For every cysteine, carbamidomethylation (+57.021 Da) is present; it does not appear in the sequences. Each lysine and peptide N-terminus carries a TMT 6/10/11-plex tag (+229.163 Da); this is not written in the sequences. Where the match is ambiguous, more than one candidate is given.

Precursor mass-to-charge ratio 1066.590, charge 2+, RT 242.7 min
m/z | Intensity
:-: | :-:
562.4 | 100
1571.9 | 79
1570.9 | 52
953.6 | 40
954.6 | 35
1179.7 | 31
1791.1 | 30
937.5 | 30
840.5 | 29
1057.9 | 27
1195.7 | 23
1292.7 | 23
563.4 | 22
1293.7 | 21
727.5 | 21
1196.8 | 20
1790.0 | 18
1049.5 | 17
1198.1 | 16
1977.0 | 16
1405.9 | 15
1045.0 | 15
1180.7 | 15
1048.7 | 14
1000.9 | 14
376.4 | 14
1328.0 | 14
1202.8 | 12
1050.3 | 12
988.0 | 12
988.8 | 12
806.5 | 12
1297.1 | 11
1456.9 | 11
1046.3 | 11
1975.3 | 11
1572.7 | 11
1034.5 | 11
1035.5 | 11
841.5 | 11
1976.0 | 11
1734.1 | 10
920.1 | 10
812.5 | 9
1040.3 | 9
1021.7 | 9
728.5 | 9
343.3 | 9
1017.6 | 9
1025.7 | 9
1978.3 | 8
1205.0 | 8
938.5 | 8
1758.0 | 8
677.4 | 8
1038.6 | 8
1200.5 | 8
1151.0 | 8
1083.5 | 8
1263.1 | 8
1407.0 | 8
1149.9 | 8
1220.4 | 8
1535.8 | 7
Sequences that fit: {"IGPTELLIEMEDWK": 0.99}
PTMs: only the fixed ones; Backbone bonds with an ion: 9 of 13; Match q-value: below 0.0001; Measured neutral mass: 2131.165 Da
Peak identities: {"b1": 343.3, "y1": 376.4, "y2": 562.4, "y2 iso1": 563.4, "y3": 677.4, "b5": 727.5, "b5 iso1": 728.5, "y4": 806.5, "a6": 812.5, "b6": 840.5, "b6 iso1": 841.5, "y5": 937.5, "y5 iso1": 938.5, "b7": 953.6, "a8": 1038.6, "b8-H2O": 1048.7, "y6-NH3": 1049.5, "y6-NH3 iso1": 1050.3, "prec-H2O^2": 1057.9, "y7": 1179.7, "y7 iso1": 1180.7, "b9": 1195.7, "b9 iso1": 1196.8, "y8": 1292.7, "y8 iso1": 1293.7, "y9": 1405.9, "y9 iso1": 1407.0, "b12": 1570.9, "y13": 1790.0}

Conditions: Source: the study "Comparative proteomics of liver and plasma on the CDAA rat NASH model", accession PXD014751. The analysed material came from Rattus norvegicus. Sample details: strain: Han Wistar (RjHan:WI); time: 12 weeks on diet; diet: CDAA and CSAA animals mixed in one TMT plex. Peptides were generated by digestion with trypsin. MS instrument: Orbitrap Fusion Lumos | fragmentation: CID. Expect fragment mass errors of up to 0.5 m/z.